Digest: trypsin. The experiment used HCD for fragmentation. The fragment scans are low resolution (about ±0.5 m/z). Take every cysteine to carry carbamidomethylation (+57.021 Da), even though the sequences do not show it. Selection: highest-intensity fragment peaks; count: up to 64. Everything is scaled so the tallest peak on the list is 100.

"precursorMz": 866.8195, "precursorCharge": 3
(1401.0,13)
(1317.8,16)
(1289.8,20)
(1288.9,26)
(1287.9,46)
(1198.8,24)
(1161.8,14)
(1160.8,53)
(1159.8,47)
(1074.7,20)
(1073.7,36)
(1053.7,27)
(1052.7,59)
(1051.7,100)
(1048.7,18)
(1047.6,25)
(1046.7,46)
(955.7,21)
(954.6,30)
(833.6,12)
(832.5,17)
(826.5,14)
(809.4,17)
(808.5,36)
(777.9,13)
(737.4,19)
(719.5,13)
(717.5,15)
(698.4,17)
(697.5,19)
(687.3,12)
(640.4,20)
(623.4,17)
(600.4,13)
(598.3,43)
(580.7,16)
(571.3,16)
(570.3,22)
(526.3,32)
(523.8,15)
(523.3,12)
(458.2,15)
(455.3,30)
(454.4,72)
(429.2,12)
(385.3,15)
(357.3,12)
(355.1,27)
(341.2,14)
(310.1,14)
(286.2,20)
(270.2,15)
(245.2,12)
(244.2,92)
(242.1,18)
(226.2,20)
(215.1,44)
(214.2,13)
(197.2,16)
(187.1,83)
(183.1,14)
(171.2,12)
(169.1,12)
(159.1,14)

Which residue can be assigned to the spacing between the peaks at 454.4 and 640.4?
They sit 186.0 apart, and that matches tryptophan (W) (residue mass 186.1).

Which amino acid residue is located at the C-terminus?
Lysine, symbol K.

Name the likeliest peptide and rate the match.
TLAVNTHPVLLQIFPGAEGWPLPK
Chance of being right: 99%

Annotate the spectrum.
1051.7: y10
244.2: y2
187.1: a2
454.4: y4
1052.7: y10 13C
1159.8: b11
1046.7: b10
1287.9: b12
215.1: b2
808.5: y7-H2O
526.3: y10++
455.3: y4 13C
954.6: y9
1288.9: b12 13C
1047.6: b10 13C
1198.8: y11
955.7: y9 13C
286.2: b3
226.2: y2-H2O
640.4: y5
737.4: b7
697.5: y6
809.4: y7-H2O 13C
623.4: y5-NH3
197.2: b2-H2O
385.3: b4
523.8: b10++
159.1: imm. W
826.5: y7
719.5: b7-H2O
600.4: b6
1401.0: b13
357.3: y3

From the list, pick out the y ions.
y2, y3, y4, y5, y6, y7, y9, y10 and y11.

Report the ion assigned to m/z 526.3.
Ion: y10++. m/z: 526.3. Corresponds to the last 10 residues (PGAEGWPLPK), charge 2+.

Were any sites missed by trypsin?
No, none.

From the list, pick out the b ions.
b2, b3, b4, b6, b7, b10, b11, b12 and b13.